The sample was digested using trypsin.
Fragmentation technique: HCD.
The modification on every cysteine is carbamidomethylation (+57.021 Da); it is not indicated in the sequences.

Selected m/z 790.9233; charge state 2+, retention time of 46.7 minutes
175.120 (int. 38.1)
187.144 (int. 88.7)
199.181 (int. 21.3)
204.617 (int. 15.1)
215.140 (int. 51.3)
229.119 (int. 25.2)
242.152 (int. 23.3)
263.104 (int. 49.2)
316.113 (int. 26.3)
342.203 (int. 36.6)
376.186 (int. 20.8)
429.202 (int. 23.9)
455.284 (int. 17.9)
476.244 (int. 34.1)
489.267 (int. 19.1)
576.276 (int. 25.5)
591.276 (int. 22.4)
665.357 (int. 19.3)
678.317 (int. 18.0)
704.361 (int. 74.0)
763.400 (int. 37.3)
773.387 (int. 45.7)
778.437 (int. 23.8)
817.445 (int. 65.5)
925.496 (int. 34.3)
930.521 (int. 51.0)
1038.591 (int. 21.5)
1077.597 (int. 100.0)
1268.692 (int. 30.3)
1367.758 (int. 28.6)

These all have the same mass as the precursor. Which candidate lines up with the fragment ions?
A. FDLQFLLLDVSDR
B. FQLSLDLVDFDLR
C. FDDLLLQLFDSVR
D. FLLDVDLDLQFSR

A
Per candidate, the matched b and y ions number 9 for A, 4 for B, 4 for C and 2 for D.

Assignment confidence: 0.99
Fragment ions: y1 = 175.120, internal DL = 229.119, internal LQ = 242.152, b2 = 263.104, internal LLD = 342.203, b3 = 376.186, y4 = 476.244, y5 = 591.276, y6 = 704.361, y7 = 817.445, y8 = 930.521, y9 = 1077.597